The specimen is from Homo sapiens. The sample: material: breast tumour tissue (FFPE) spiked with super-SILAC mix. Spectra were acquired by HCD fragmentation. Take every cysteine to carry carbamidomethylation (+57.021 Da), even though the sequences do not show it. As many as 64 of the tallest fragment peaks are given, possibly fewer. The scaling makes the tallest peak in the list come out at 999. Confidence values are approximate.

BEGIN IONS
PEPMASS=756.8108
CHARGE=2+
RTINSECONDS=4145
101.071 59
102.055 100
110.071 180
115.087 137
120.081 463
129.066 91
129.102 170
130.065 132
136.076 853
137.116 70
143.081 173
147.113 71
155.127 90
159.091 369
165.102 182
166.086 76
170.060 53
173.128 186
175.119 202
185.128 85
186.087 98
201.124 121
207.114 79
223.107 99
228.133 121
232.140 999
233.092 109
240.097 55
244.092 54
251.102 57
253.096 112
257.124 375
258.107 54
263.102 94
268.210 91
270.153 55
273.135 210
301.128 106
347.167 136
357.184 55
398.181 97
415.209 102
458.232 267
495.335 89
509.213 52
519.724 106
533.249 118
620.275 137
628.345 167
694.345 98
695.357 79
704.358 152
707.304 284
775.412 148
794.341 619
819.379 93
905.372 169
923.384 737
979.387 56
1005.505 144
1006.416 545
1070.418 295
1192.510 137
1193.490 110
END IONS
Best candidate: AANWM(+15.99)ESSSWDGR
Assignment confidence: confident, 99%
Runners-up: none close
PTMs: oxidation on M5; Calculated monoisotopic mass: 1511.6099 Da; Mass error: -1.9 ppm; Intensity explained: 50%; Bonds covered: 11 of 12; Source protein: Hydroxymethylglutaryl-CoA synthase, mitochondrial (HMGCS2, P54868); Taxon: Homo sapiens; Residues whose order the peaks leave open: none
Peak assignments:
232.140 → y2
923.384 → y8
794.341 → y7
1006.416 → y9-CH4SO
257.124 → b3
159.091 → imm(W)
1070.418 → y9
707.304 → y6
273.135 → internal-NW-CO
175.119 → y1
143.081 → b2
905.372 → y8-H2O
115.087 → a2
620.275 → y5
347.167 → y3
533.249 → y4
301.128 → internal-NW
102.055 → imm(E)
186.087 → internal-AN
240.097 → b3-NH3